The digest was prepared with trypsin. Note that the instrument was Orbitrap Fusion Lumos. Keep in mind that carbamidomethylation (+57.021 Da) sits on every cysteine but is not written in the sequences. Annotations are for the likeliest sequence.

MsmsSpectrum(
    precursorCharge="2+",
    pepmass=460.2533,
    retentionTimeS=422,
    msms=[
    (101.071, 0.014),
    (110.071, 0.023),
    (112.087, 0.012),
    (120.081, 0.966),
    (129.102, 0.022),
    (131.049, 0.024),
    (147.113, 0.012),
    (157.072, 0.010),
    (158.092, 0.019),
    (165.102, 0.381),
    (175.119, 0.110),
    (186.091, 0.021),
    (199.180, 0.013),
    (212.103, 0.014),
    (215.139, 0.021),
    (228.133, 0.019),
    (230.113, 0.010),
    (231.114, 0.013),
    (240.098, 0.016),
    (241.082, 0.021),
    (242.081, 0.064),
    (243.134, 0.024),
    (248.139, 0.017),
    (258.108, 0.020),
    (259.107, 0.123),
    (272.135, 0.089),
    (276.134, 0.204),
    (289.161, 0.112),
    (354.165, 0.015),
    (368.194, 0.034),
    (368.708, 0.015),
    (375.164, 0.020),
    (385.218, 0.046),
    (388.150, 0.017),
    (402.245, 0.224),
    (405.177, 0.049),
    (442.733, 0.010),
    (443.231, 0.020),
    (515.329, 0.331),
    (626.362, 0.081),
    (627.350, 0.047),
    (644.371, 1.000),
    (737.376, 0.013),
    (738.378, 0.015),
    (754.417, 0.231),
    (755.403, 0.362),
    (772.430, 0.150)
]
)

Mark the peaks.
Q immonium (101.07); R-17 immonium (112.09); F immonium (120.08); y1-17 (158.09); y1 (175.12); internal EI-28 (215.14); internal IN (228.13); internal QE-28 (230.11); internal QE-18 (240.10); internal EI (243.13); a2 (248.14); internal QE (258.11); b2-17 (259.11); y2-17 (272.14); b2 (276.13); y2 (289.16); y3-17 (385.22); b3-17 (388.15); y3 (402.25); b3 (405.18); y4 (515.33); y5-18 (626.36); y5-17 (627.35); y5 (644.37); y6-18 (754.42); y6-17 (755.40); y6 (772.43)

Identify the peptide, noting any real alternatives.
- FQEIINR: 99%

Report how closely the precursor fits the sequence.
The computed m/z is 460.2534; the error is therefore -0.3 ppm.

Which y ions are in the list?
y1, y2, y3, y4, y5 and y6.